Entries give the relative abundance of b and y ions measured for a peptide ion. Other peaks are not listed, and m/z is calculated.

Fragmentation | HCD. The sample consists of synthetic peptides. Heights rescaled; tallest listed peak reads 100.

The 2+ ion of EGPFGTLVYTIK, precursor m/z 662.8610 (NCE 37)
147.113: 100 y1, 361.245: 94 y3, 524.308: 94 y4, 260.197: 77 y2
894.529: 58 y8, 623.376: 33 y5, 1041.598: 30 y9, 736.460: 20 y6
837.508: 20 y7, 187.071: 17 b2, 284.124: 14 b3, 488.214: 4 b5
569.829: 4 y10^2+

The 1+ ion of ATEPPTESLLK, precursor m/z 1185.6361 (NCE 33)
884.509: 100 y8, 460.313: 13 y4, 926.447: 12 b9, 787.456: 11 y7
726.330: 10 b7, 813.362: 9 b8, 1039.531: 6 b10, 589.356: 6 y5
1013.551: 3 y9, 260.197: 3 y2, 399.187: 2 b4, 690.403: 2 y6
373.281: 2 y3, 147.113: 2 y1, 496.240: 2 b5, 302.135: 1 b3
173.092: 1 b2

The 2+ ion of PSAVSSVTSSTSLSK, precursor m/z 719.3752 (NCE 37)
256.129: 100 b3, 185.092: 45 b2, 1083.553: 40 y11, 234.145: 33 y2
147.113: 31 y1, 810.420: 30 y8, 996.521: 20 y10, 355.198: 18 b4
709.373: 18 y7, 434.261: 17 y4, 535.309: 12 y5, 1340.690: 12 y14
622.341: 11 y6, 909.489: 9 y9, 1253.658: 9 y13, 347.229: 9 y3
1182.621: 9 y12